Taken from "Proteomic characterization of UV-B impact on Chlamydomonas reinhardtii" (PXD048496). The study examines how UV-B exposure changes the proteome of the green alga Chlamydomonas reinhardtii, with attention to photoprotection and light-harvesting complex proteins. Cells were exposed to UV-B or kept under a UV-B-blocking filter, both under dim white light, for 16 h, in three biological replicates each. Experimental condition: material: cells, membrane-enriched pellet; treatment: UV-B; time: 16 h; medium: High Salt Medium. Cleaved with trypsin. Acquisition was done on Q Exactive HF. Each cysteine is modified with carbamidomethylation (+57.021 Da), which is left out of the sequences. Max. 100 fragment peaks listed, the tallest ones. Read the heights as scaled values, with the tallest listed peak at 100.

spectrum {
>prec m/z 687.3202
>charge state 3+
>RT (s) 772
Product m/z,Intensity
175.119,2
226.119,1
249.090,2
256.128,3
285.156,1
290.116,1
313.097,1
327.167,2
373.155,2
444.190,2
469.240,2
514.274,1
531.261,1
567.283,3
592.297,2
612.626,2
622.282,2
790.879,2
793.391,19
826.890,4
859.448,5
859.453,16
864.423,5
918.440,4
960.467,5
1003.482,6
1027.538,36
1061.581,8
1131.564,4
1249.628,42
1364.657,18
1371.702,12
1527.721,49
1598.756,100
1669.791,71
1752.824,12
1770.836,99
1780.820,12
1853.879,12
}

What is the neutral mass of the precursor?
Using (m/z − 1.00728) × 3, the mass is 2058.939 Da.

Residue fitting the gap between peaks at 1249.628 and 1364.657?
The distance between the peaks is 115.029, which fits the residue mass of aspartate (D), 115.027.

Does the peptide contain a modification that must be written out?
Yes: oxidation on M3.

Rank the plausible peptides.
AAM(ox)TAAYDTQARPEYASAR, probability 0.99

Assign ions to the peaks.
1598.756 y14, 1770.836 y16, 1669.791 y15, 1527.721 y13, 1249.628 y11, 793.391 y7, 1364.657 y12, 1752.824 y16-H2O, 1853.879 y17-CH4SO, 1131.564 y10-NH3, 826.890 y15-NH3++, 567.283 y5, 327.167 b4-CH4SO, 790.879 y14-H2O++, 444.190 b5-H2O, 373.155 b4-H2O, 469.240 b6-CH4SO, 175.119 y1, 249.090 int(M(ox)T), 226.119 b3-CH4SO, 290.116 b3

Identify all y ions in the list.
y1, y5, y7, y11, y12, y13, y14, y15 and y16.

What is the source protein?
methylcrotonoyl-CoA carboxylase (CHLRE_03g181200v5, A0A2K3DXT5), residues 551 to 569.

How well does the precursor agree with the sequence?
m/z (calc) = 687.3216; error = -2.0 ppm.